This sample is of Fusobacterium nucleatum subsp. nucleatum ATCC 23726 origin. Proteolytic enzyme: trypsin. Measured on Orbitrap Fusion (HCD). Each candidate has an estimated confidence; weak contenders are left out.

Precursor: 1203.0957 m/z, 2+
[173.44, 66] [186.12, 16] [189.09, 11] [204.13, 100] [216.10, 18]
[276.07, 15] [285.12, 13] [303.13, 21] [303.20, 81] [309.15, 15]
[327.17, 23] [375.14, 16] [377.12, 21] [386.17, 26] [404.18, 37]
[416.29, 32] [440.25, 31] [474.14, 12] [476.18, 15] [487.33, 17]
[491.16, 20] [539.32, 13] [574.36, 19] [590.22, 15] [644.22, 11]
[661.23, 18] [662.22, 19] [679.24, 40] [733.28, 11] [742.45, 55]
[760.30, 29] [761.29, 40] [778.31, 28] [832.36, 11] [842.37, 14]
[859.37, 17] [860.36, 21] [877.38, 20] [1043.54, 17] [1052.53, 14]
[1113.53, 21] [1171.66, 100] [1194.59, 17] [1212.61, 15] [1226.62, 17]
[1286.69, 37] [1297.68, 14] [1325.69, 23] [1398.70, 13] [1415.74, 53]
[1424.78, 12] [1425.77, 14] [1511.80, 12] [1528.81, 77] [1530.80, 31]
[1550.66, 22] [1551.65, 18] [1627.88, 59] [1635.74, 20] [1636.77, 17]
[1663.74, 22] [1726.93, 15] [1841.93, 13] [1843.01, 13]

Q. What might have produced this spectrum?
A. TSNTC[Carbamidomethyl]DVVLEDC[Carbamidomethyl]RIPASALVGK
Estimated confidence: almost certain, 99%

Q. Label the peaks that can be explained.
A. 204.13 y2 | 303.20 y3 | 416.29 y4 | 487.33 y5 | 574.36 y6 | 742.45 y8 | 1171.66 y11 | 1286.69 y12 | 1415.74 y13 | 1528.81 y14 | 1627.88 y15 | 1726.93 y16 | 189.09 b2 | 303.13 b3 | 404.18 b4 | 679.24 b6 | 778.31 b7 | 877.38 b8 | 1550.66 b13 | 1663.74 b14 | 832.36 b14^2 | 186.12 y2-H2O | 1398.70 y13-NH3 | 1511.80 y14-NH3 | 285.12 b3-H2O | 386.17 b4-H2O | 661.23 b6-H2O | 662.22 b6-NH3 | 760.30 b7-H2O | 761.29 b7-NH3 | 859.37 b8-H2O | 860.36 b8-NH3 | 1194.59 p-NH3^2 | 216.10 NT internal | 276.07 C[Carbamidomethyl]D internal | 327.17 PASA internal | 375.14 C[Carbamidomethyl]DV internal | 377.12 TC[Carbamidomethyl]D internal | 440.25 PASAL internal | 476.18 TC[Carbamidomethyl]DV internal | 491.16 NTC[Carbamidomethyl]D internal | 539.32 PASALV internal

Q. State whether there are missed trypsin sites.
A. n = 1; after R13.

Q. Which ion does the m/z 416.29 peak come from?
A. The ion y4 gives the peak at m/z 416.29; it corresponds to the last 4 residues (LVGK), charge 1+.

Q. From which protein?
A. Acyl-CoA dehydrogenase, C-terminal domain protein (acdA, D5REL3), residues 204 to 225.

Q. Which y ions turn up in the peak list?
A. y2, y3, y4, y5, y6, y8, y11, y12, y13, y14, y15 and y16.